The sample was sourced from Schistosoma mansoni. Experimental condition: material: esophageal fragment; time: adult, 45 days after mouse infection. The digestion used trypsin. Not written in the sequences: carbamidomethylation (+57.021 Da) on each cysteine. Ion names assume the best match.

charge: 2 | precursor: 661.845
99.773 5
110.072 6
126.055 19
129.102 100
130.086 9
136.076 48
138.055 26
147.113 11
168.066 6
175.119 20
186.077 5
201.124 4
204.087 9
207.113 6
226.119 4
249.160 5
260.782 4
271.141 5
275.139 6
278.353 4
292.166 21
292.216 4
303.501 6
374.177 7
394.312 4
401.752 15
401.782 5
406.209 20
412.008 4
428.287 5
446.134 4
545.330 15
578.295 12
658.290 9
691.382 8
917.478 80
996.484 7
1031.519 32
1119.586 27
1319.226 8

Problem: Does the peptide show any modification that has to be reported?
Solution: None.

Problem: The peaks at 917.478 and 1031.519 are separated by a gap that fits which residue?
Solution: A difference of 114.041 is observed; it matches asparagine (N), residue mass 114.043.

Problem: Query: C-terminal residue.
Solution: Lysine, symbol K.

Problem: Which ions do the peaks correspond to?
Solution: 147.11 [y1] | 578.30 [y5] | 691.38 [y6] | 917.48 [y8] | 1031.52 [y9] | 292.17 [b2] | 406.21 [b3] | 129.10 [y1-H2O] | 130.09 [y1-NH3] | 275.14 [b2-NH3] | 658.29 [PEICSA internal] | 136.08 [immonium Y]

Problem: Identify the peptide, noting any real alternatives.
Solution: YKNPEICSAIK
Reliability: confident, 99%
Close rivals: none in contention